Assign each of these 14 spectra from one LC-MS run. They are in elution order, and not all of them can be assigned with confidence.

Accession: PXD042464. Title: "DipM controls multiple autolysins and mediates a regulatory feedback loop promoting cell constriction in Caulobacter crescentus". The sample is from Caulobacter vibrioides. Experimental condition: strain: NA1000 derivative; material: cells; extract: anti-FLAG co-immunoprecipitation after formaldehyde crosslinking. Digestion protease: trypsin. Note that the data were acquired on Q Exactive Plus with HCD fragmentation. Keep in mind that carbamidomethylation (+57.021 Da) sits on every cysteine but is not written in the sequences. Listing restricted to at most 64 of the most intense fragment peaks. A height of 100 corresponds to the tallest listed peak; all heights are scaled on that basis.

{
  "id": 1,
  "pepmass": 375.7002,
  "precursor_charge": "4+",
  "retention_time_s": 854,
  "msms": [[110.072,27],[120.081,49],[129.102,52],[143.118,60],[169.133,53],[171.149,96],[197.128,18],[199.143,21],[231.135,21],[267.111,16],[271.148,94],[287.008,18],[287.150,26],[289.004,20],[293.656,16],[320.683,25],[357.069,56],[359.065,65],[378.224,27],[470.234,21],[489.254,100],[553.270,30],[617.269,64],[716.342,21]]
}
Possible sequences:
1. FRGQPVVVM(ox)GHEK, probable, 90%
What each peak is: 110.072 [Imm-H], 120.081 [Imm-F], 129.102 [y1-H2O], 287.150 [b2-NH3], 293.656 [b5++], 470.234 [y4], 489.254 [b4], 553.270 [y5-CH4SO], 617.269 [y5], 716.342 [y6]

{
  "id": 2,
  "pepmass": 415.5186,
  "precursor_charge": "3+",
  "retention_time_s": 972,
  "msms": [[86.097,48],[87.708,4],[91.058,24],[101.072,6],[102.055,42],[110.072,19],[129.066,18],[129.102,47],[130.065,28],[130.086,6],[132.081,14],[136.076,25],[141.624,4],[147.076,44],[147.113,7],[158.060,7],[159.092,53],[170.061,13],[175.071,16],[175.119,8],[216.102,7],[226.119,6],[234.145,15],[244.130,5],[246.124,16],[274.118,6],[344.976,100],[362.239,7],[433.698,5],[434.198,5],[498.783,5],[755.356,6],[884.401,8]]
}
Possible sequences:
1. SSWEDYDKSK, confident, 99%
What each peak is: 102.055 [Imm-E], 129.102 [y1-H2O], 130.086 [y1-NH3], 136.076 [Imm-Y], 147.076 [a2], 147.113 [y1], 159.092 [Imm-W], 175.071 [b2], 234.145 [y2], 362.239 [y3], 433.698 [y7-H2O++], 434.198 [y7-H2O++ isotope], 755.356 [y6], 884.401 [y7]

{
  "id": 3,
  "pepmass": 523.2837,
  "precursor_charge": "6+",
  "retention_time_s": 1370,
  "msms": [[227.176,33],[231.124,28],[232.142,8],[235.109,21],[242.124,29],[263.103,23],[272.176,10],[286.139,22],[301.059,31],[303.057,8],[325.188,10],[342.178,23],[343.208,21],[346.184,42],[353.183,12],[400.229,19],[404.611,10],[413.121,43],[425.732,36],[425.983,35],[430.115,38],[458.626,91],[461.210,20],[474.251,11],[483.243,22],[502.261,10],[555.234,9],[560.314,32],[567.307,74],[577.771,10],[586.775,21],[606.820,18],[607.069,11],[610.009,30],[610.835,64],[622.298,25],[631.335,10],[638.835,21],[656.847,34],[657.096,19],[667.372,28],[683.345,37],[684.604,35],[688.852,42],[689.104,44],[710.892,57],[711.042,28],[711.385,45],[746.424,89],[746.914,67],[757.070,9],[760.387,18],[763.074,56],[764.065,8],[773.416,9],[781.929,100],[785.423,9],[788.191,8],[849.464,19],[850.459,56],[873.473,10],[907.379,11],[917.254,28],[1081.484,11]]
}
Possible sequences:
1. LIGVEAAGHGVSTDKHAASLTGGRPGVLHGNR, probable, 90%
What each peak is: 227.176 [b2], 242.124 [y4++], 286.139 [internal GVE], 346.184 [y3], 483.243 [y4], 560.314 [y11++], 567.307 [y17+++], 610.009 [y18+++], 610.835 [y12++], 667.372 [y13++], 710.892 [y14++], 711.042 [y21+++], 763.074 [y23+++], 773.416 [y16-NH3++], 781.929 [y16++], 849.464 [y8], 850.459 [y17++]

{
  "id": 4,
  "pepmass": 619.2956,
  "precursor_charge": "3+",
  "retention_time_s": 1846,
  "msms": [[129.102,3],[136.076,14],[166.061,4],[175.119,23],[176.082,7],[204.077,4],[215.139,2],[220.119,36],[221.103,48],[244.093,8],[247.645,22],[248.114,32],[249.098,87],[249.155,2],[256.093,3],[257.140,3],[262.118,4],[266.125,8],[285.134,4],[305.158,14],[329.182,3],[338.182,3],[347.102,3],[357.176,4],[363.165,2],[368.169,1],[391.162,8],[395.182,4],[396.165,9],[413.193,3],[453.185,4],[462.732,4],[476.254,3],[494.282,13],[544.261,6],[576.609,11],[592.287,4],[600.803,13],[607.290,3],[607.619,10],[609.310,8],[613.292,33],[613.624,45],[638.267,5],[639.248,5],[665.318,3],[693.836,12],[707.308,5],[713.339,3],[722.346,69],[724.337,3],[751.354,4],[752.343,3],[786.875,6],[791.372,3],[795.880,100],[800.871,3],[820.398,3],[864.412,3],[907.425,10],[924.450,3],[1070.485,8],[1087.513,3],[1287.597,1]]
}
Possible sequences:
1. QHFGGEIYSLDDYRR, confident, 99%
What each peak is: 136.076 [Imm-Y], 175.119 [y1], 244.093 [internal GGE], 247.645 [y3++], 248.114 [b2-H2O], 249.098 [b2-NH3], 257.140 [internal HF-CO], 262.118 [internal FGG], 266.125 [b2], 285.134 [internal HF], 305.158 [y4++], 357.176 [internal GGEI], 391.162 [internal FGGE], 395.182 [b3-H2O], 396.165 [b3-NH3], 413.193 [b3], 453.185 [b4-NH3], 462.732 [y7++], 494.282 [y3], 544.261 [y8++], 576.609 [y14+++], 592.287 [y4-NH3], 600.803 [y9++], 609.310 [y4], 613.292 [precursor-H2O+++], 613.624 [precursor-NH3+++], 638.267 [b6-H2O], 639.248 [b6-NH3], 665.318 [y10++], 693.836 [y11++], 707.308 [y5-NH3], 713.339 [y12-H2O++], 722.346 [y12++], 724.337 [y5], 751.354 [b7-H2O], 752.343 [b7-NH3], 786.875 [y13-H2O++], 795.880 [y13++], 820.398 [y6-NH3], 864.412 [y14++], 907.425 [y7-NH3], 924.450 [y7], 1070.485 [y8-NH3], 1087.513 [y8]

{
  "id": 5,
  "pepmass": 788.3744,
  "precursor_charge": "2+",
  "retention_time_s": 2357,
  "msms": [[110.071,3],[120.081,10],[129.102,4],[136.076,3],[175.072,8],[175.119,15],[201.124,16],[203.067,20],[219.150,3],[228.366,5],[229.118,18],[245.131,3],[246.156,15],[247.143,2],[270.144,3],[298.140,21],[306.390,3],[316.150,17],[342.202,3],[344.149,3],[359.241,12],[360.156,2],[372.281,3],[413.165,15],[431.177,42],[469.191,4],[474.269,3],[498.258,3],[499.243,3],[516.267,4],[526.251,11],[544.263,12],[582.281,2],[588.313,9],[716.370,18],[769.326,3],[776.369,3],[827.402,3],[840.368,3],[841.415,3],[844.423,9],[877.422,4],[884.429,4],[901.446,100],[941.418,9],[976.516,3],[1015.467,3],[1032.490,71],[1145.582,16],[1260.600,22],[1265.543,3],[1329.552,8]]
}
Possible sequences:
1. DSLDLMGQQNDLAR, confident, 99%
What each peak is: 175.072 [a2], 175.119 [y1], 201.124 [internal SL], 203.067 [b2], 229.118 [internal LD], 245.131 [internal LM], 246.156 [y2], 298.140 [b3-H2O], 316.150 [b3], 342.202 [internal LDL], 359.241 [y3], 413.165 [b4-H2O], 431.177 [b4], 474.269 [y4], 516.267 [a5], 526.251 [b5-H2O], 544.263 [b5], 588.313 [y5], 716.370 [y6], 827.402 [y7-NH3], 844.423 [y7], 884.429 [y8-NH3], 901.446 [y8], 1015.467 [y9-NH3], 1032.490 [y9], 1145.582 [y10], 1260.600 [y11]

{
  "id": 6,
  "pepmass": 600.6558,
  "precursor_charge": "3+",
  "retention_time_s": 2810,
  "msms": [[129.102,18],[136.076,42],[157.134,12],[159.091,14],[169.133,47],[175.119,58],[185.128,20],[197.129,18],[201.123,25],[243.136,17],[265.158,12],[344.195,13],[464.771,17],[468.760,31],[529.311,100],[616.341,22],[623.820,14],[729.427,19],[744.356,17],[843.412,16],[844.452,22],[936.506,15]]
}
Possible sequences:
1. SNKDIADVLDLSPGTVR, probable, 90%
What each peak is: 157.134 [internal IA-CO], 175.119 [y1], 185.128 [internal IA], 201.123 [internal LS], 265.158 [y5++], 529.311 [y5], 616.341 [y6], 729.427 [y7], 744.356 [b7], 843.412 [b8], 844.452 [y8]

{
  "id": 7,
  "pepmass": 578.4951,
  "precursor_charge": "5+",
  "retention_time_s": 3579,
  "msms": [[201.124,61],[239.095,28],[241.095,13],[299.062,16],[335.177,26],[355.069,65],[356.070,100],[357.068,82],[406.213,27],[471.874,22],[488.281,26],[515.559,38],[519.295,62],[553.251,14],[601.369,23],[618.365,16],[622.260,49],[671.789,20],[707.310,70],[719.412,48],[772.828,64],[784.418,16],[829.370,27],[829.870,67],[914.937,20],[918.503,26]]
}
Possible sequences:
1. TVPVMHACGHDTHVAMLLGAATVLAGMK, probable, 90%
What each peak is: 201.124 [b2], 335.177 [y3], 406.213 [y4], 519.295 [y5], 618.365 [y6], 719.412 [y7], 918.503 [y10]

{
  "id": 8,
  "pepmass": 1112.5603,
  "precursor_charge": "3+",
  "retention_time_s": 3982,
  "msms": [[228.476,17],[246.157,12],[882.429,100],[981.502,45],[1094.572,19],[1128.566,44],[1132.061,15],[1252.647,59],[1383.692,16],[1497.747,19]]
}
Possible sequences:
1. AGATTNTQQLAAPESAVNLNMGTLVGSYESIAR, probable, 90%
What each peak is: 246.157 [y2], 882.429 [y8], 981.502 [y9], 1094.572 [y10], 1128.566 [b12], 1252.647 [y12], 1383.692 [y13], 1497.747 [y14]

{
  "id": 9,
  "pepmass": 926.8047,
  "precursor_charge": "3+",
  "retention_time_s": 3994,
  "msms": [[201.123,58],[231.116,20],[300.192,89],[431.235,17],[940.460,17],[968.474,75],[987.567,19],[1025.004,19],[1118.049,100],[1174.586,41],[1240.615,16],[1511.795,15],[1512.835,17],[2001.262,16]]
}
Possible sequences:
1. SIVMIGEIGGSAEEEAAQFLKDEAKR, possible, 60%
What each peak is: 201.123 [b2], 231.116 [internal VM], 300.192 [b3], 431.235 [b4], 968.474 [y18++], 1025.004 [y19++], 1118.049 [y21++], 1174.586 [y22++]

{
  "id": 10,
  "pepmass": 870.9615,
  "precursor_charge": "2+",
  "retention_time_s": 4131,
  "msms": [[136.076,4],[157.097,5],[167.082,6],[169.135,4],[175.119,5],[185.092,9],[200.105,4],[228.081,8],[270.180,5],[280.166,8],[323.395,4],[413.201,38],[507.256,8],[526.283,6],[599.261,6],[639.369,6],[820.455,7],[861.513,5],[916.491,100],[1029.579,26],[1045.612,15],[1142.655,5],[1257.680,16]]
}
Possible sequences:
1. DAPSLDILPALQTMGAK, probable, 90%
What each peak is: 157.097 [internal PS-CO], 167.082 [internal PS-H2O], 185.092 [internal PS], 413.201 [internal PSLD], 507.256 [y5], 526.283 [internal PSLDI], 599.261 [b6], 639.369 [internal PSLDIL], 916.491 [y9], 1029.579 [y10], 1142.655 [y11], 1257.680 [y12]

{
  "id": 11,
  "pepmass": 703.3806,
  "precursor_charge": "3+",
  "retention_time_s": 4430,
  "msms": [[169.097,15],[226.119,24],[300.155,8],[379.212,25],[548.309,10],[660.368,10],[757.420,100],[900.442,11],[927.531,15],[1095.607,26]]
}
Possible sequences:
1. LDADSVLADLPAGLPSDVLAR, probable, 90%
What each peak is: 169.097 [internal PA], 226.119 [internal PAG], 300.155 [b3], 379.212 [y7++], 548.309 [y11++], 660.368 [y6], 757.420 [y7], 900.442 [b9], 927.531 [y9], 1095.607 [y11]

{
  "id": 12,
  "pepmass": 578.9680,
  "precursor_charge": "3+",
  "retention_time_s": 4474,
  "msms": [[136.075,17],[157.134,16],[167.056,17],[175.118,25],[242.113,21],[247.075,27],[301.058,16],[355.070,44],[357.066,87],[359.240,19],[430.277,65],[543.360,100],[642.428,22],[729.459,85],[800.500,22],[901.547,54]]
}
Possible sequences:
1. MDMSGAAAVTASVLALAR, confident, 99%
What each peak is: 175.118 [y1], 247.075 [b2], 359.240 [y3], 430.277 [y4], 543.360 [y5], 642.428 [y6], 729.459 [y7], 800.500 [y8], 901.547 [y9]

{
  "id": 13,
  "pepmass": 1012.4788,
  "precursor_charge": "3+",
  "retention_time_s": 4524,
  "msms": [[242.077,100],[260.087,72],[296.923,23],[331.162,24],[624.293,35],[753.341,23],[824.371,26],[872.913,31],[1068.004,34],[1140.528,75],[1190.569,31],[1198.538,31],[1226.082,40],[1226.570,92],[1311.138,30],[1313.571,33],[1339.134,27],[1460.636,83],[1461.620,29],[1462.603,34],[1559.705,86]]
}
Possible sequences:
1. GSDVGGIAVFTATDGKVFDCLTAEMNGFR, probable, 90%
What each peak is: 242.077 [b3-H2O], 260.087 [b3], 624.293 [y5], 753.341 [y6], 824.371 [y7], 872.913 [y15++], 1140.528 [y20++], 1198.538 [y10], 1313.571 [y11], 1339.134 [y25++], 1460.636 [y12], 1559.705 [y13]

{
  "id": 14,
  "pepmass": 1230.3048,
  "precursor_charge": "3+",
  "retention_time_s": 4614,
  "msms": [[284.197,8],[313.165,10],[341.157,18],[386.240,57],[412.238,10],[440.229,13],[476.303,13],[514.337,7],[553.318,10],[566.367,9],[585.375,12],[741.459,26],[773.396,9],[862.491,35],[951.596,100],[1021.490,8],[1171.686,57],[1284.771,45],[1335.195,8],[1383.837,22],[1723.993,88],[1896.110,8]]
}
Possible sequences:
1. IIGSTDTEGFIEVACSDGLPGWVLGYPIGVAKPAAK, probable, 90%
What each peak is: 284.197 [b3], 386.240 [y4], 440.229 [internal PGWV], 476.303 [y10++], 514.337 [y5], 553.318 [internal PGWVL], 566.367 [internal PIGVAK], 585.375 [y6], 741.459 [y8], 862.491 [y17++], 951.596 [y10], 1021.490 [b10], 1171.686 [y12], 1284.771 [y13], 1383.837 [y14], 1723.993 [y17]